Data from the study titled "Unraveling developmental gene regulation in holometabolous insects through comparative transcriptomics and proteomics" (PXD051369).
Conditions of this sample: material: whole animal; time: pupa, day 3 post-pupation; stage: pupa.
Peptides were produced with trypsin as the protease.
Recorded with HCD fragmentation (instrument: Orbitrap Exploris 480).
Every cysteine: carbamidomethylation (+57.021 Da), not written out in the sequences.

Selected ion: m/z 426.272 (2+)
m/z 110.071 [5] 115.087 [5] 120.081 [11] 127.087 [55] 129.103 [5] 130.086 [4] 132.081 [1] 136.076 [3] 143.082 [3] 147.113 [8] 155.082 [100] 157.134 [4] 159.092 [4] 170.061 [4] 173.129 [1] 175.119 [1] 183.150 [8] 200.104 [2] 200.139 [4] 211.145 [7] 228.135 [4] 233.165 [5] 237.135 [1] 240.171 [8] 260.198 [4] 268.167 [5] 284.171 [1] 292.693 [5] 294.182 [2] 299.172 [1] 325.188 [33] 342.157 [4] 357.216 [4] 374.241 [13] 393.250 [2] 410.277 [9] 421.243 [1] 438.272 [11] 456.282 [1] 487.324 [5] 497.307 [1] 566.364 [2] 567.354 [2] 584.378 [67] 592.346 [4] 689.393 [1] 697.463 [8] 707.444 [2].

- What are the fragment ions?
  155.08 [b2], 584.38 [y5], 127.09 [a2], 325.19 [internal-PLN], 374.24 [y3], 438.27 [internal-IPLN], 183.15 [internal-PI-CO], 240.17 [a3], 697.46 [y6], 147.11 [y1], 211.15 [internal-PI], 129.10 [y1-H2O], 487.32 [y4], 268.17 [b3], 292.69 [y5^2+], 357.22 [y3-NH3], 260.20 [y2], 130.09 [y1-NH3], 228.14 [internal-LN], 200.14 [internal-LN-CO], 592.35 [b6], 567.35 [y5-NH3]

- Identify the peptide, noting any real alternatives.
  * GPIPLNIK: firm

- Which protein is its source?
  Hemolin (A0A8R2R804), residues 1074 to 1081; number of other genes with the same peptide: 9.